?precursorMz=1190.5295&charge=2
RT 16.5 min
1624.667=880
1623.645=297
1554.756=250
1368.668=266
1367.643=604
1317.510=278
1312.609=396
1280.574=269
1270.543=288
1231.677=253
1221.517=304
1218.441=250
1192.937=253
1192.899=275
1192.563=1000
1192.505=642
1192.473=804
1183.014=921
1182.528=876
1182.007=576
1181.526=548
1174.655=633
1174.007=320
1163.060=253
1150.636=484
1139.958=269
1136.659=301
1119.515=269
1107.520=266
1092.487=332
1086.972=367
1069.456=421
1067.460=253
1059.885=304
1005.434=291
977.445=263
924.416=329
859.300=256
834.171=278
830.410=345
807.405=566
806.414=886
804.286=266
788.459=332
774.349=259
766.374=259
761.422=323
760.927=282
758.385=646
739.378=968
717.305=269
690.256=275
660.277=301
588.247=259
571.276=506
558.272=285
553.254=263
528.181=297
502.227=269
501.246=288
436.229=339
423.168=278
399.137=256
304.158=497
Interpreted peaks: y2 304.158 | y8 1005.434 | y9 1092.487 | y10 1221.517 | y14 1623.645 | b6 571.276 | b8-H2O 739.378 | b13-H2O 1270.543 | p-H2O^2 1181.526 | p-NH3^2 1182.007
Possible identities:
- LNQSGASVGTDEESDVTQEEER (good, 90%)
Theoretical neutral mass: 2379.0310 Da | Explained intensity: 18% | Bond coverage: 6 of 21 | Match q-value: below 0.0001 | Source protein: E3 SUMO-protein ligase RanBP2 (Ranbp2, Q9ERU9) | Protein positions: 2121-2142 | Precursor neutral mass: 2379.044 Da | Residues whose order the peaks leave open: L1-A6, S7-V8, G9-E12, D15-E20, E21-R22

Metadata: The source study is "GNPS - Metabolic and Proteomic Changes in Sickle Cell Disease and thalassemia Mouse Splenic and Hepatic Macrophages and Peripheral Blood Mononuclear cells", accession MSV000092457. Source organism: Mus musculus. The sample: material: spleen macrophages; health: beta-thalassemia; genotype: Hbbth3/+ (heterozygous beta1/beta2 globin deletion). Enzyme used for proteolysis: trypsin. Run on timsTOF Pro 2.